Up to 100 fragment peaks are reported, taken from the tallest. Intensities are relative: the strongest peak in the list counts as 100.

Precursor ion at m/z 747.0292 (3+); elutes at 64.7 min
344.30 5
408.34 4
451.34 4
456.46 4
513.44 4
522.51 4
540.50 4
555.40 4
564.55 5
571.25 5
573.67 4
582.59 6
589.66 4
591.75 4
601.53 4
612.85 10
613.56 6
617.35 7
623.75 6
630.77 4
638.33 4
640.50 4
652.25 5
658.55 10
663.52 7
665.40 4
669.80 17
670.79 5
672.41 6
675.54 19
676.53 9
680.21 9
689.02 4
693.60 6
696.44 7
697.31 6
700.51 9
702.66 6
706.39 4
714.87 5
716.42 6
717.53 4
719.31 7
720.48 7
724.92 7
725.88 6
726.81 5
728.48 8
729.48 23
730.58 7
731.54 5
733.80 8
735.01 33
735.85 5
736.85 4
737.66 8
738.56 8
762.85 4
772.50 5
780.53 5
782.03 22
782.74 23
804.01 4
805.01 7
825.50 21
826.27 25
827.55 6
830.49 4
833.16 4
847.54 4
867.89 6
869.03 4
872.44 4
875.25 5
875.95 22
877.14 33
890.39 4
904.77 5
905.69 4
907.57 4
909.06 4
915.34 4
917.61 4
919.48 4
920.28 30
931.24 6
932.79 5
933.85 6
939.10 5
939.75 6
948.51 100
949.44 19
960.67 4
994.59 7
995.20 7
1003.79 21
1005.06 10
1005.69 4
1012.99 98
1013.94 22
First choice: DVEGSTSPQ[+0.9840]IGDKVEFSISDK
Confidence: 75%
Not ruled out: DVEGSTSPQIGDKVEFSISDK selected as M+1 5%; anything else 20%
A deamidated peptide is hard to tell from a heavier isotope of the unmodified one.
Annotation for the leading candidate: {"612.85": "y11++", "658.55": "b13++", "669.80": "y12++ or y19-H2O+++", "696.44": "y6", "733.80": "y13++", "782.74": "y14++", "825.50": "y7", "826.27": "y15++", "920.28": "y17++", "948.51": "y18++", "1012.99": "y19++"}

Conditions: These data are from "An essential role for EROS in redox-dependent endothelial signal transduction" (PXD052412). Source species: Homo sapiens. Experimental condition: strain: HUVEC; material: cells. Digestion enzyme: trypsin. These are CID spectra acquired on LTQ Orbitrap Elite. Low-resolution MS/MS; allow 0.5 m/z on fragment masses.